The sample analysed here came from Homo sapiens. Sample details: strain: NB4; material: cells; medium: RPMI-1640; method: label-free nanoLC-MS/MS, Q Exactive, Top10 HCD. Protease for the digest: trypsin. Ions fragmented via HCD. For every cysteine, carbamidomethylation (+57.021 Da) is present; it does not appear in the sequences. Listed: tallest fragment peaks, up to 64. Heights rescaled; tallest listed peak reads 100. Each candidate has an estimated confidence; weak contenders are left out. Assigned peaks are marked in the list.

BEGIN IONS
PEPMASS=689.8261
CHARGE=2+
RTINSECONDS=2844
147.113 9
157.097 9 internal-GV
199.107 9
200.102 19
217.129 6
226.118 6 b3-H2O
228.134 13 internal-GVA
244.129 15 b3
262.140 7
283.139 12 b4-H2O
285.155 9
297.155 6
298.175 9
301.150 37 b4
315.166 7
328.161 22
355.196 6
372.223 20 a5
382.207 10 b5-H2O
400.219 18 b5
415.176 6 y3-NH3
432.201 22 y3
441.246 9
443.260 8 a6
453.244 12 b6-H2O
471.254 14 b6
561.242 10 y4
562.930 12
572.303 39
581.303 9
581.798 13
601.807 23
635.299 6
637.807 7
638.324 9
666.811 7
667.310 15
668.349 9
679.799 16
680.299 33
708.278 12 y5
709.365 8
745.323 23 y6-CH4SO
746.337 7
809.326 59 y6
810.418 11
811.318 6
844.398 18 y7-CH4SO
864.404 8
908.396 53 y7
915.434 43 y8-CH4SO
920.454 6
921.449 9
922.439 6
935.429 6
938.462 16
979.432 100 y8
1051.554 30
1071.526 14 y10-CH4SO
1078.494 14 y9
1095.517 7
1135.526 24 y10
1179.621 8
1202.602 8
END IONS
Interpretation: SGVGVAVTM[+15.9949]EPCR (very high)
Modified residues: oxidation on M9
Elemental formula: C55H95N17O20S2
Share of listed intensity explained: 56%
Cleavages seen: 8 of 12
Protein match: Kelch-like ECH-associated protein 1 (KEAP1, Q14145)
Organism: Homo sapiens
Neutral mass: 1377.638 Da